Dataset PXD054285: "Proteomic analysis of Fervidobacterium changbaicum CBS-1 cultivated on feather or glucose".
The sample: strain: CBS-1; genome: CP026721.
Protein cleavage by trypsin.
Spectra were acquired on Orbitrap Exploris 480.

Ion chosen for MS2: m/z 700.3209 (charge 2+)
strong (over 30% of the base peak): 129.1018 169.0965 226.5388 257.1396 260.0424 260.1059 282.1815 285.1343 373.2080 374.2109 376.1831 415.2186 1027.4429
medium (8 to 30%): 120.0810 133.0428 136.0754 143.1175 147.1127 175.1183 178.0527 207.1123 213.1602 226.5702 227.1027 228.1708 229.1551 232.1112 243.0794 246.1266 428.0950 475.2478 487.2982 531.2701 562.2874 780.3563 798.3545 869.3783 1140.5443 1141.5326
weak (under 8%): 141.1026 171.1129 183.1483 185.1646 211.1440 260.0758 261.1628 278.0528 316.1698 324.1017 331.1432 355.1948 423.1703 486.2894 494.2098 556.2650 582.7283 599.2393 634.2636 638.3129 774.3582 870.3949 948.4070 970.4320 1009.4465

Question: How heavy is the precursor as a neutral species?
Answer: Taking the proton mass 1.00728 off the m/z and then multiplying by 2 gives 1398.627 Da.

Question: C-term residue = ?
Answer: Aspartate, i.e. D.

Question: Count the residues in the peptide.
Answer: Its length is 13 residues.

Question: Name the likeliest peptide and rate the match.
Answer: VC[+57.0215]LGTAC[+57.0215]YVKGGD 0.99

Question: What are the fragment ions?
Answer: 260.1059 b2+ | 376.1831 y4+ | 1027.4429 y10+ | 1140.5443 y11+ | 531.2701 b5+ | 133.0428 Imm-C(cam) | 232.1112 a2+ | 869.3783 y8+ | 136.0754 Imm-Y | 475.2478 y5+ | 798.3545 y7+ | 331.1432 int C[+57.0215]LG | 638.3129 y6+ | 494.2098 int AC[+57.0215]YV | 423.1703 int C[+57.0215]YV | 970.4320 y9+ | 1009.4465 y10-H2O+

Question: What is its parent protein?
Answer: NAD(P)H-dependent oxidoreductase subunit E (CBS1_03045, A0ABX5QRU8), residues 83 to 95.